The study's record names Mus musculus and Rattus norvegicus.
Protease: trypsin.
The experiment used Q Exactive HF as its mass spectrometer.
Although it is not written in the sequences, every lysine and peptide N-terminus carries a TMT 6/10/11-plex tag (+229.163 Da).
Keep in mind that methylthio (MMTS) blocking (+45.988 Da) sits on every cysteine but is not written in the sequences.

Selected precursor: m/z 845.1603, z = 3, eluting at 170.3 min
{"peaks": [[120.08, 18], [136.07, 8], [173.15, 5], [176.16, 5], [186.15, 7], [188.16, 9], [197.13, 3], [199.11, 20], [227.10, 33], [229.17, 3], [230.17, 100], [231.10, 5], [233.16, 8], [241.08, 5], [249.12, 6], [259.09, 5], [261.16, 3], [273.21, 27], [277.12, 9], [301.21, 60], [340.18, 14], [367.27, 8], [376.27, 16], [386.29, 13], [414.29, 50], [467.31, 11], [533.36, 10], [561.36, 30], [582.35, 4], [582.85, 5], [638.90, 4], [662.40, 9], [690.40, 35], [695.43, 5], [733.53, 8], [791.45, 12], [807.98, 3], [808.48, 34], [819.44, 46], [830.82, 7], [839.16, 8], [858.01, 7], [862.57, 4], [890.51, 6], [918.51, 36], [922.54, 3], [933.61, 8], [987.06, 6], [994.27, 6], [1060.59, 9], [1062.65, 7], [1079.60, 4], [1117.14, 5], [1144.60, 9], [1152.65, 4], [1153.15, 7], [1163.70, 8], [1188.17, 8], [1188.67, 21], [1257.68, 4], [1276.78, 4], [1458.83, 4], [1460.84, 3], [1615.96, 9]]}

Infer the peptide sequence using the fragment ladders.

The precursor ion at m/z 845.1603 carries charge 3+, so its neutral mass is 2532.459 Da.

y series, reading in from the C-terminus, initial value water plus a proton (19.018):
y1 376.27: +357.25 = K(+229.16)
y2 733.53: +357.26 = K(+229.16)
y3 862.57: +129.04 = E
y4 933.61: +71.04 = A
y5 1062.65: +129.04 = E
y6 1163.70: +101.05 = T
y7 1276.78: +113.08 = L/I
y? 1615.96: +339.18 = a gap, not read here
The gap from the last y ion to the whole peptide (MH+) is 917.51, which corresponds to a gap, not read here

Stepping through the b ions from the N-terminus, beginning from a proton (1.007):
b1 301.21: +300.20 = A with the terminal +229.16
b2 414.29: +113.08 = L/I
b3 561.36: +147.07 = F
b4 690.40: +129.04 = E
b5 819.44: +129.04 = E
b6 918.51: +99.07 = V
b8 1144.60: +226.09 = a gap, perhaps E + P
b9 1257.68: +113.08 = L/I

From these steps alone: ALFEEV<gap 226.09>LLTEAEKK. L = Leu or Ile.

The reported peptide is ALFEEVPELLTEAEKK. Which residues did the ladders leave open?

PE weighs 226.095, for the gap of 226.09.
Whole peptide: calculated 2532.466 Da, measured 2532.459.

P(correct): 0.99
Annotated peaks: 120.08 (F immonium), 197.13 (int(VP)), 199.11 (int(PE-CO)), 227.10 (int(PE)), 230.17 (intact tag), 231.10 (int(TE)), 233.16 (int(LF-CO)), 241.08 (int(EE-H2O)), 249.12 (int(FE-CO)), 259.09 (int(EE)), 261.16 (int(LF)), 273.21 (a1), 277.12 (int(FE)), 301.21 (b1), 340.18 (int(PEL)), 367.27 (y2 2+), 376.27 (y1), 386.29 (a2), 414.29 (b2), 467.31 (y4 2+), 533.36 (a3), 561.36 (b3), 582.35 (y6 2+), 582.85 (y6 2+ M+1), 638.90 (y7 2+), 662.40 (a4), 690.40 (b4), 695.43 (y8 2+), 733.53 (y2), 791.45 (a5), 808.48 (y10 2+), 819.44 (b5), 839.16 (parent-H2O 3+), 858.01 (y11 2+), 862.57 (y3), 890.51 (a6), 918.51 (b6), 922.54 (y12 2+), 933.61 (y4), 987.06 (y13 2+), 1060.59 (y14 2+), 1062.65 (y5), 1079.60 (b15 2+), 1117.14 (y15 2+), 1144.60 (b8), 1163.70 (y6), 1257.68 (b9), 1276.78 (y7), 1615.96 (y10)